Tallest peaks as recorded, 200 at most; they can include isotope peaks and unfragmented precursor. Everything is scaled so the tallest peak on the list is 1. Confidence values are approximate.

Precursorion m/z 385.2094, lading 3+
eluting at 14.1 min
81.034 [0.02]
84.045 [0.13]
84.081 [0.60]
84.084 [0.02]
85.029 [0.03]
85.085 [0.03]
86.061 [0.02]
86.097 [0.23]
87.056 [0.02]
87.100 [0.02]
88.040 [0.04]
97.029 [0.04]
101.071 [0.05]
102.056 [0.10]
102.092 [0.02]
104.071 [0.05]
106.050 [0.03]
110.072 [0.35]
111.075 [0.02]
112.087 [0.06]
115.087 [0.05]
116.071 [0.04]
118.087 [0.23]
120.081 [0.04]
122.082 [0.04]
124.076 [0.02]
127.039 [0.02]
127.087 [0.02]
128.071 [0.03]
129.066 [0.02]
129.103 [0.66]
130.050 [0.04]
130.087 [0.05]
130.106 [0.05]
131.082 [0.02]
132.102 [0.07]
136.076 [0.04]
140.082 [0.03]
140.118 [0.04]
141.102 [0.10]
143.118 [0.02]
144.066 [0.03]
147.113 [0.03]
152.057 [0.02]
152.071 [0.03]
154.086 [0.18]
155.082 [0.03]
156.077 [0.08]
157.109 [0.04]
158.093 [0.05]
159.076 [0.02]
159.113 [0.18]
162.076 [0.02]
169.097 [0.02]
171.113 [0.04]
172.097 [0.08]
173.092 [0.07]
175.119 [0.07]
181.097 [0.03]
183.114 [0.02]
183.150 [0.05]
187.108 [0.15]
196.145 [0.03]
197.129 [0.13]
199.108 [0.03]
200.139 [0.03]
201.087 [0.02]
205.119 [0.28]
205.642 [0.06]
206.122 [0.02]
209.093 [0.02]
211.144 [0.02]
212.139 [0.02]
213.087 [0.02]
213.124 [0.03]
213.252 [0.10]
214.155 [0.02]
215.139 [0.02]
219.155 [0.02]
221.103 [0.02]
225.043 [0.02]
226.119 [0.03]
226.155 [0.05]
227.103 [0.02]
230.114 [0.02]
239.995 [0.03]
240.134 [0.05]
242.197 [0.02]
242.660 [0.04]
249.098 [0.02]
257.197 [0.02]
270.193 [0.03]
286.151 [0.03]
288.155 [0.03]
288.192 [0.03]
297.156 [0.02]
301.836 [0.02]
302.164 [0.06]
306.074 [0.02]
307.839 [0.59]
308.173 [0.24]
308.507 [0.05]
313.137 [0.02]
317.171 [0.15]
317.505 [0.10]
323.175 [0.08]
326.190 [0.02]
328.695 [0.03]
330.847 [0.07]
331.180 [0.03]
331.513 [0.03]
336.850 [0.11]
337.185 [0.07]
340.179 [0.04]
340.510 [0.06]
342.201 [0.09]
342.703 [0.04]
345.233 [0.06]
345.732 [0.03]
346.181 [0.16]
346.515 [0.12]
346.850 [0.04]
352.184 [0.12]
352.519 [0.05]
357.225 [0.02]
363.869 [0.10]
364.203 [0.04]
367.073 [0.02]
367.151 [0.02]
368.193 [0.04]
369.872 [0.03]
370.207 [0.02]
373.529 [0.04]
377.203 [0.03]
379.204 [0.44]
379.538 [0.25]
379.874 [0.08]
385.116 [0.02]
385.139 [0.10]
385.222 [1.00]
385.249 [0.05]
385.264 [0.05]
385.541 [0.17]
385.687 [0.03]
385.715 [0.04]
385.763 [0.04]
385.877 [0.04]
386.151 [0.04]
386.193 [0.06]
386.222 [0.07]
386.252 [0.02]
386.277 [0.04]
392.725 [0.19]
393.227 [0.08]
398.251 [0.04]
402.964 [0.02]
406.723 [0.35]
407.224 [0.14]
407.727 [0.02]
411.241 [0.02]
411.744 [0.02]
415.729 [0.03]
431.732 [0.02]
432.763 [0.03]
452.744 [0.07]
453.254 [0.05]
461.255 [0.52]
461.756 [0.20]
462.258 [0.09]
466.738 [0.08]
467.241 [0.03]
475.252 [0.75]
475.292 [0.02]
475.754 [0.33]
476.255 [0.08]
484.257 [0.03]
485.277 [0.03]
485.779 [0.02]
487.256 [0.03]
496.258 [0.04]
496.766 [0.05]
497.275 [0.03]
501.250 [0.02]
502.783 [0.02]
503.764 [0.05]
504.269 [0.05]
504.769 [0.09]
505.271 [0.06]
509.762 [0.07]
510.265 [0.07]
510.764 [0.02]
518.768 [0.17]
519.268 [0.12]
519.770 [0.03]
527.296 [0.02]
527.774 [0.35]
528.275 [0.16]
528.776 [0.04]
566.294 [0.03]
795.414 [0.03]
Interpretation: RLQEREHSV [99%]
Chemical formula: C47H80N18O16 | Monoisotopic mass: 1152.6000 Da | Precursor error: +5.5 ppm | Explained intensity: 30% | Bonds covered: 7 of 8 | Protein match: Sentrin-specific protease 1 (SENP1, Q9P0U3) | Species: Homo sapiens | Measured neutral mass: 1152.606 Da
Marked peaks: 84.05 Imm-E-H2O | 86.10 Imm-L/I | 87.10 Imm-L/I M+1 | 101.07 Imm-Q | 102.06 Imm-E | 110.07 Imm-H | 111.08 Imm-H M+1 | 112.09 Imm-R-NH3 | 118.09 y1 | 127.09 b2-NH3²⁺ | 187.11 y2-H2O | 205.12 y2 | 206.12 y2 M+1 | 242.20 a2 | 270.19 b2 | 342.20 b5²⁺ | 342.70 b5²⁺ M+1 | 379.20 parent-H2O³⁺ | 379.54 parent-H2O³⁺ M+1 | 379.87 parent-H2O³⁺ M+2 | 398.25 b3 | 406.72 b6²⁺ | 407.22 b6²⁺ M+1 | 407.73 b6²⁺ M+2 | 466.74 b7-NH3²⁺ | 467.24 b7-NH3²⁺ M+1 | 475.25 b7²⁺ | 475.75 b7²⁺ M+1 | 476.26 b7²⁺ M+2 | 509.76 b8-H2O²⁺ | 510.27 b4-NH3 | 518.77 b8²⁺ | 519.27 b8²⁺ M+1 | 519.77 b8²⁺ M+2 | 527.30 b4 | 795.41 b6-NH3

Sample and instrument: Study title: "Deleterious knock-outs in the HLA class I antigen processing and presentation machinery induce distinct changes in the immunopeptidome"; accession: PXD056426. Taxonomy: Homo sapiens. Sample conditions: strain: HAP1; material: cultured cells; extract: HLA class I immunopeptides (W6/32 immunoprecipitation). The peptides were analyzed without enzymatic digestion. The spectra come from Q Exactive HF, and fragmentation was by HCD.